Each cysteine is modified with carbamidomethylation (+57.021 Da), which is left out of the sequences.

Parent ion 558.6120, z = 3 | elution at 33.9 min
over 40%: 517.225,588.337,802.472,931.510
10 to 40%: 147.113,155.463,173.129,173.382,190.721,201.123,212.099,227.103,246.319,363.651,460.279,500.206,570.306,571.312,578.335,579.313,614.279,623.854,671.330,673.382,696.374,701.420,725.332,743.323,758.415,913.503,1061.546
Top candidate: VTSDNPEETLQALEK 99%
Molecular formula: C70H116N18O29 | Calculated mass: 1672.8156 Da | Mass error: -0.8 ppm | Explained intensity: 73% | Bond coverage: 9 of 14 | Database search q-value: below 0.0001 | From protein: Chaperone protein ClpB (clpB, A0A0D8FVV8) | Position in protein: 137-151 | Protein's organism: Ferrimicrobium acidiphilum | Neutral mass: 1672.814 Da | Order not fixed by the main ion series: V1-T2, S3-N5, A12-E14
Annotated peaks:
147.113 y1
173.129 a2
201.123 b2
227.103 internal PE
460.279 y4
500.206 b5-NH3
517.225 b5
570.306 y10-H2O 2+
571.312 y5-NH3
579.313 y10 2+
588.337 y5
614.279 b6
701.420 y6
743.323 b7
802.472 y7
913.503 y8-H2O
931.510 y8

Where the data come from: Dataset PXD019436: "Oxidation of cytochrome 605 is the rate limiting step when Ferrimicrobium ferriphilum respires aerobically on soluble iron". The sample under study is from Ferrimicrobium acidiphilum DSM 19497. The sample: strain: DSM 19497; material: cells. Cleavage enzyme: trypsin. Instrument = Orbitrap Fusion; fragmentation = HCD.